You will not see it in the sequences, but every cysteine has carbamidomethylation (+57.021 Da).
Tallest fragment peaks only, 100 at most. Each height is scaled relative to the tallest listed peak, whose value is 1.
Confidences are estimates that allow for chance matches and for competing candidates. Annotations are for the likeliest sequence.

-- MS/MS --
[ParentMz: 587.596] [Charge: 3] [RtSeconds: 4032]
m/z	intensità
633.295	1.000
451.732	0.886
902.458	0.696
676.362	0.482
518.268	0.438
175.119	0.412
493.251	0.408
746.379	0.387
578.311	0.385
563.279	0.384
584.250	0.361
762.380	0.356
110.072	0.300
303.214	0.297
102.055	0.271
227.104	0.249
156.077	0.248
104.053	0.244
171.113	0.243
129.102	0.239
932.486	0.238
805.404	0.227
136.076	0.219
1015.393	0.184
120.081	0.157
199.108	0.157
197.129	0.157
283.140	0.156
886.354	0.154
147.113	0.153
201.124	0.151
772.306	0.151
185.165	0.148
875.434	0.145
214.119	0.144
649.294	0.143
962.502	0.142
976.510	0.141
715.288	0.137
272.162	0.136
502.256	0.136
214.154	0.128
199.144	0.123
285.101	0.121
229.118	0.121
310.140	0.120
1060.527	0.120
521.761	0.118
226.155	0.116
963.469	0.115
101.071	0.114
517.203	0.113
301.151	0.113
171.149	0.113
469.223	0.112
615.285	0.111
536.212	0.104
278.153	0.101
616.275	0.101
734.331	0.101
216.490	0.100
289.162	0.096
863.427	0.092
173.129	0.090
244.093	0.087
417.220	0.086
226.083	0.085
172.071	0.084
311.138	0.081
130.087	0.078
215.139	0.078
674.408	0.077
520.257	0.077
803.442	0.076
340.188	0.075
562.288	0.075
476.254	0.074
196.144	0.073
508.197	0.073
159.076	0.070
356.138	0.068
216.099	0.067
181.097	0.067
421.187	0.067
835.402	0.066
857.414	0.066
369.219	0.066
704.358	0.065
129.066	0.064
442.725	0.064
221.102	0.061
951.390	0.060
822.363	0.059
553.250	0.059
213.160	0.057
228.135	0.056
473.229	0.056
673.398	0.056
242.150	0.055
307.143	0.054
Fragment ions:
| m/z | ion |
|---|---|
| 175.119 | y1+ +R |
| 289.162 | y2+ +N |
| 417.220 | y3+ +Q |
| 518.268 | y4+ +T |
| 633.295 | y5+ +D |
| 746.379 | y6+ +I |
| 285.101 | b2+ +HM(ox) |
| 356.138 | b3+ +A |
| 469.223 | b4+ +L |
| 584.250 | b5+ +D |
| 715.288 | b6+ +M |
| 772.306 | b7+ +G |
| 886.354 | b8+ +N |
| 1015.393 | b9+ +E |
| 508.197 | b9++ |
| 615.285 | y5-H2O+ |
| 857.414 | y7-H2O+ |
| 221.102 | b2-CH4SO+ |
| 101.071 | immonium Q |
| 102.055 | immonium E |
| 104.053 | immonium M |
| 110.072 | immonium H |
Candidate: HM(ox)ALDMGNEIDTQNR - 99%
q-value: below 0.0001; Protein match: Synaptosomal-associated protein 25 (SNAP25, P60880); Position in protein: 162-176; Taxon: Homo sapiens; Neutral mass: 1759.766 Da
Probable second peptide in the scan: VNSIIIDNCK, charge 2, m/z 588.31; its peaks: y1+ 147.113, b2+ 214.119, b3+ 301.151, y2+ 307.143, y3+ 421.187, y4+ 536.212, y5+ 649.294, y6+ 762.380, y8+ 962.502

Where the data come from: The origin of the sample is Homo sapiens. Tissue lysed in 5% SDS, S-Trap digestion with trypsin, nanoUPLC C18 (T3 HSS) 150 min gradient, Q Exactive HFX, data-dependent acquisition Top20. Sample details: material: brain tissue; clinical group: idiopathic Parkinson's disease. Digestion protease: trypsin. Fragmentation | HCD.